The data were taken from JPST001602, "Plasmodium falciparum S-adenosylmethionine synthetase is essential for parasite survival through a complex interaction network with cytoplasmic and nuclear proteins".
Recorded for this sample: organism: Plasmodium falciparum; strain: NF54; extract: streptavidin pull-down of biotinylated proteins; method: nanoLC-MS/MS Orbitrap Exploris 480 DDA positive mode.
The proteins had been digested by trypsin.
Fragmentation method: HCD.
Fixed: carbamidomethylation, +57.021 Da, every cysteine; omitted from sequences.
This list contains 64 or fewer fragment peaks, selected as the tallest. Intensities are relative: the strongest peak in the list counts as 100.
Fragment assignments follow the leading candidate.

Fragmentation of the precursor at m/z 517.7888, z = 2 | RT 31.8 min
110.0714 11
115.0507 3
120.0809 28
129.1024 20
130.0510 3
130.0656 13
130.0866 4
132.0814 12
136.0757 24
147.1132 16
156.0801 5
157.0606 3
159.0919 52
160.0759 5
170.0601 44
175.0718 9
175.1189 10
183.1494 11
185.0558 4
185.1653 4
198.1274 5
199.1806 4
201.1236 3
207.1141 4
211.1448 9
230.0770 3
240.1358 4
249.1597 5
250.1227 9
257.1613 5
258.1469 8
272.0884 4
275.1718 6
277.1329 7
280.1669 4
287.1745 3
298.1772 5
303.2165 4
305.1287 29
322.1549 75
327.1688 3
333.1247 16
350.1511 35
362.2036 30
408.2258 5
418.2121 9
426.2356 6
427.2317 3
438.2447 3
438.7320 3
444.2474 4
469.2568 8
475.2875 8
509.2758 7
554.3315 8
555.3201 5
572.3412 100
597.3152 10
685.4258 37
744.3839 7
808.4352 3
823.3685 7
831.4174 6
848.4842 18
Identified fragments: y1 +K = 147.1132 | y2 +Q = 275.1718 | y3 +S = 362.2036 | y4 +L = 475.2875 | y5 +P = 572.3412 | y6 +I = 685.4258 | y7 +Y = 848.4842 | b2 +WY = 350.1511 | y1-H2O = 129.1024 | y1-NH3 = 130.0866 | y2-H2O = 257.1613 | y2-NH3 = 258.1469 | y5-H2O = 554.3315 | y5-NH3 = 555.3201 | a2 = 322.1549 | precursor-NH3^2+ = 509.2758 | int. IP-CO = 183.1494 | int. LS = 201.1236 | int. IP = 211.1448 | int. PLS-H2O = 280.1669 | int. PLS = 298.1772 | int. PLSQ = 426.2356 | imm(Y) = 136.0757 | imm(W) = 159.0919
Candidates:
1) WYIPLSQK (prob. 99%)
Modified residues: none
Calculated mass: 1033.5597 Da
Precursor mass error: +3.3 ppm
Matched intensity: 61%
Bonds covered: 7 of 7
Order taken from the database: none